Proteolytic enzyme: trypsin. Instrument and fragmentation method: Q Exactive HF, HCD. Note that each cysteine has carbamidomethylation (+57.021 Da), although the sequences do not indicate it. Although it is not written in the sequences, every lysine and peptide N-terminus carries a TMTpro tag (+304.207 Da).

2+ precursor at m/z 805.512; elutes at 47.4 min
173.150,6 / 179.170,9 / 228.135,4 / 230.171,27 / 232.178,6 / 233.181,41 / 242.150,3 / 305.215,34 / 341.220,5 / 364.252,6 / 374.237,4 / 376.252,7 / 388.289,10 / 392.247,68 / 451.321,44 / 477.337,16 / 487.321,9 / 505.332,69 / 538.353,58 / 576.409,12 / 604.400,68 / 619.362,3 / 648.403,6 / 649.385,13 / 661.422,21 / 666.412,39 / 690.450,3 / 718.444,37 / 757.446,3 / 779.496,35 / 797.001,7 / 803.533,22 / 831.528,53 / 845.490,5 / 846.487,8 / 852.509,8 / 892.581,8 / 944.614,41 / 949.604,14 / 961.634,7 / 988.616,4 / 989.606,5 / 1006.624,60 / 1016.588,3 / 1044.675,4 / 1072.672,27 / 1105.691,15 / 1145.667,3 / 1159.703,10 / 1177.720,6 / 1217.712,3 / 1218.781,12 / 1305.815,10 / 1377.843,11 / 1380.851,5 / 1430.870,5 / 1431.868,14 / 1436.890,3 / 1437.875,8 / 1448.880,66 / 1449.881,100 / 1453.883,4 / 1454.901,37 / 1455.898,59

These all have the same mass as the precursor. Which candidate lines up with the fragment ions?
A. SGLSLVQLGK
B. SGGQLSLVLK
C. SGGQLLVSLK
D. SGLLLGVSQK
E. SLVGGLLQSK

Answer: E
A count of matched b and y ions gives 7 for A, 4 for B, 4 for C, 6 for D and 18 for E.

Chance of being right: 99%
Fragment ions:
- 228.135: int GGL
- 242.150: int LQ
- 305.215: whole tag
- 341.220: int GGLL
- 364.252: a1
- 392.247: b1
- 451.321: y1
- 477.337: a2
- 487.321: b2-H2O
- 505.332: b2
- 538.353: y2
- 576.409: a3
- 604.400: b3
- 648.403: y3-H2O
- 649.385: y3-NH3
- 661.422: b4
- 666.412: y3
- 690.450: a5
- 718.444: b5
- 779.496: y4
- 797.001: parent-NH3++
- 803.533: a6
- 831.528: b6
- 892.581: y5
- 944.614: b7
- 949.604: y6
- 988.616: y7-H2O
- 989.606: y7-NH3
- 1006.624: y7
- 1044.675: a8
- 1072.672: b8
- 1105.691: y8
- 1159.703: b9
- 1218.781: y9